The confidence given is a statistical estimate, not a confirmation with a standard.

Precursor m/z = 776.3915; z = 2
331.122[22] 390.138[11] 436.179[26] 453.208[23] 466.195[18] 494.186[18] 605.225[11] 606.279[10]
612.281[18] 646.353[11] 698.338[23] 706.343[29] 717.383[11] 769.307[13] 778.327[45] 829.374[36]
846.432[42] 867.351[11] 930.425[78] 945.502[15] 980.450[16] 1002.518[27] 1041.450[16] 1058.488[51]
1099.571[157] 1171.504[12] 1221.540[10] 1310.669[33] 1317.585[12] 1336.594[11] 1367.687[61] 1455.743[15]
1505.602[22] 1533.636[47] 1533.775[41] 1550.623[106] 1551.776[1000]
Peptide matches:
1. PSGPNPGVEATLQER: 99%
Chemical formula: C65H106N20O24
Share of listed intensity explained: 68%
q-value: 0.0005
Species: Mus musculus
Precursor neutral mass: 1550.768 Da
Assigned peaks:
| m/z | ion |
|---|---|
| 1551.776 | precursor |
| 1099.571 | y10 |
| 1367.687 | y13 |
| 846.432 | y7 |
| 1310.669 | y12 |
| 706.343 | b8 |
| 1002.518 | y9 |
| 436.179 | b5-NH3 |
| 453.208 | b5 |
| 945.502 | y8 |
| 646.353 | y5 |
| 717.383 | y6 |

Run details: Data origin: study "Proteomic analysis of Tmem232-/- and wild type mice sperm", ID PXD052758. The analysed material came from Mus musculus. Sample conditions: material: sperm from caudal epididymis; time: 8 weeks old; multiplexed genotypes: Tmem232 knockout and wild type. Proteolysis was carried out with trypsin. Mass spectrometer: timsTOF Pro. The software merged each recognised isotope cluster into one peak at charge 1.